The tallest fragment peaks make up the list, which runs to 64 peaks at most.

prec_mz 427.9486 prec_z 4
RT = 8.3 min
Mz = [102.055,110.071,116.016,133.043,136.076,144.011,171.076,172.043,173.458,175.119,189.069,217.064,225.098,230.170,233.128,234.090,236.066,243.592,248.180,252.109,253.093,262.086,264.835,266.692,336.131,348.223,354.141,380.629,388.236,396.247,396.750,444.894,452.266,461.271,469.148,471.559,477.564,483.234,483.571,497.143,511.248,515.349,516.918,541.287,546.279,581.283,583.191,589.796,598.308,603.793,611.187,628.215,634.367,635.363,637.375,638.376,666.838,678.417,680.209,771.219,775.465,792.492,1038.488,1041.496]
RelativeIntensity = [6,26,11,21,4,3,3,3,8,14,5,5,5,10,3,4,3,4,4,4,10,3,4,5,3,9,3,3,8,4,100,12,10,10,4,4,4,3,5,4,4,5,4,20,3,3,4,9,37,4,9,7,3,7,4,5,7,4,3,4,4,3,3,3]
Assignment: C[+57.0215]TDHNC[+57.0215]EPYK[+229.1629]R
Estimated confidence: 99%
Not ruled out: none
Mass error: -0.4 ppm; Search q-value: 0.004; Protein: Zona pellucida-binding protein 1 (ZPBP, Q9BS86); Taxon: Homo sapiens; Neutral mass: 1707.765 Da
Fragment matches: 102.055 is E immonium, 110.071 is H immonium, 133.043 is a1, 136.076 is Y immonium, 175.119 is y1, 225.098 is internal DH-CO, 230.170 is intact tag, 234.090 is a2, 252.109 is internal HN, 253.093 is internal DH, 262.086 is b2, 264.835 is y4+++, 266.692 is y2++, 336.131 is internal TDH-H2O, 348.223 is y3++, 354.141 is internal TDH, 388.236 is y4-NH3++, 396.750 is y4++, 444.894 is y8+++, 452.266 is y5-H2O++, 461.271 is y5++, 483.234 is y9+++, 483.571 is y9+++ isotope, 515.349 is y2-NH3, 516.918 is y10+++, 541.287 is y6++, 589.796 is y7-NH3++, 598.308 is y7++, 611.187 is b5-NH3, 628.215 is b5, 666.838 is y8++, 678.417 is y3-NH3, 771.219 is b6-NH3, 775.465 is y4-NH3, 792.492 is y4

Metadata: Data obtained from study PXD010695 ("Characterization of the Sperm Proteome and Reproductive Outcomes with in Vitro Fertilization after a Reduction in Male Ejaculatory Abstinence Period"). The sample material stems from Homo sapiens. The enzyme used for digestion was trypsin. The spectra come from Orbitrap Fusion, and fragmentation was by HCD.